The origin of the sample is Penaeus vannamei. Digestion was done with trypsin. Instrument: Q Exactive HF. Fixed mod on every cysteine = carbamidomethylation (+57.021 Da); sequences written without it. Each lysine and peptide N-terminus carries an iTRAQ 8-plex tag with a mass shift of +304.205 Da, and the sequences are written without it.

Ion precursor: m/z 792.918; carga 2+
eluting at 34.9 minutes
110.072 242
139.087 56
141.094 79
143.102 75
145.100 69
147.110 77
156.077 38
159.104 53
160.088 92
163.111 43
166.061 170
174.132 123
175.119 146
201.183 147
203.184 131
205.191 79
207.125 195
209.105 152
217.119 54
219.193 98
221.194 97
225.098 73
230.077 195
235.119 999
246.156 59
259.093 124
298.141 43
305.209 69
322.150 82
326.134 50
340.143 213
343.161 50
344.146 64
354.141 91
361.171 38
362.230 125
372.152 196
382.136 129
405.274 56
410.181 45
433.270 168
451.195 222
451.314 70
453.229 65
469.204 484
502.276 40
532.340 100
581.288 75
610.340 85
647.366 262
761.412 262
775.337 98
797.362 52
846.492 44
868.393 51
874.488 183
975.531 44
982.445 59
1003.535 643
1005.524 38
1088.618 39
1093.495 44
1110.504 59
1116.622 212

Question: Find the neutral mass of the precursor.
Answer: It is 1583.821 Da, since (m/z − 1.00728) × 2 gives that value.

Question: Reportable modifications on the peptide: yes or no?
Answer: The answer is no.

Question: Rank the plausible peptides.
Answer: GAVDGGIEIPHSE - 99%

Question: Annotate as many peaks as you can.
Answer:
372.152: y(3)
469.204: y(4)
362.230: b(1)
433.270: b(2)
532.340: b(3)
647.366: b(4)
761.412: b(6)
874.488: b(7)
1003.535: b(8)
1116.622: b(9)
354.141: y(3)-H2O
451.195: y(4)-H2O
405.274: a(2)
846.492: a(7)
1088.618: a(9)
230.077: internal DGG
322.150: internal PHS
343.161: internal AVDG
110.072: immonium H

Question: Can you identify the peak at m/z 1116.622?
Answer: m/z 1116.622 represents b(9), namely the first 9 residues (GAVDGGIEI), charge 1+.